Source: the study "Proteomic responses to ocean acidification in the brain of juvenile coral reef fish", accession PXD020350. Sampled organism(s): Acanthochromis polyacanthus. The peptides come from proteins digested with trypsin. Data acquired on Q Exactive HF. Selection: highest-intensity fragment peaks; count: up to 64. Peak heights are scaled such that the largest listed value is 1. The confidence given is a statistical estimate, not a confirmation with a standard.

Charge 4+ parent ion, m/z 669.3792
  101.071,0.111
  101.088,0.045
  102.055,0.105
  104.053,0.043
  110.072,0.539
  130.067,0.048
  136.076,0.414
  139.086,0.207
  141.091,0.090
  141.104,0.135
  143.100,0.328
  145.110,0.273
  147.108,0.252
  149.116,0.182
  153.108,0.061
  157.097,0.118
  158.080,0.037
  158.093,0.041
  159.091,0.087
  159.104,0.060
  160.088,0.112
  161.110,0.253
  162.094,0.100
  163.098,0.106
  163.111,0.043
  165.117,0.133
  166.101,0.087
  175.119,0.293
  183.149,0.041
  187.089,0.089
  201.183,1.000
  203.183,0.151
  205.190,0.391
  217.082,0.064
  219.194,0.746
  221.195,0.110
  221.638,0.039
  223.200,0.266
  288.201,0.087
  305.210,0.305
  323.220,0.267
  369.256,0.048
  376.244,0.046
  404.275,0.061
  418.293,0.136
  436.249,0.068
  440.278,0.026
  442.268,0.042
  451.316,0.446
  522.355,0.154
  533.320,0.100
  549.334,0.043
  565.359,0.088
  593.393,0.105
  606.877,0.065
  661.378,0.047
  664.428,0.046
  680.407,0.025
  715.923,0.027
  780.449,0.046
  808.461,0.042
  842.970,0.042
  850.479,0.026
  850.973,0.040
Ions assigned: 451.316 -> y1; 136.076 -> imm(Y); 305.210 -> whole tag; 522.355 -> y2; 101.071 -> imm(Q); 593.393 -> y3; 102.055 -> imm(E); 606.877 -> b5^2; 369.256 -> b1^2; 842.970 -> b10-H2O^2; 808.461 -> b9^2; 715.923 -> b7^2; 680.407 -> b6^2
Putative IDs:
1. (+304.21)-K(+304.21)FNTLFAQGSYSEAAK(+304.21), 90%
Modified residues: an iTRAQ 8-plex tag on the N-terminus, an iTRAQ 8-plex tag on K1 and an iTRAQ 8-plex tag on K16
Bond coverage: 8 of 15
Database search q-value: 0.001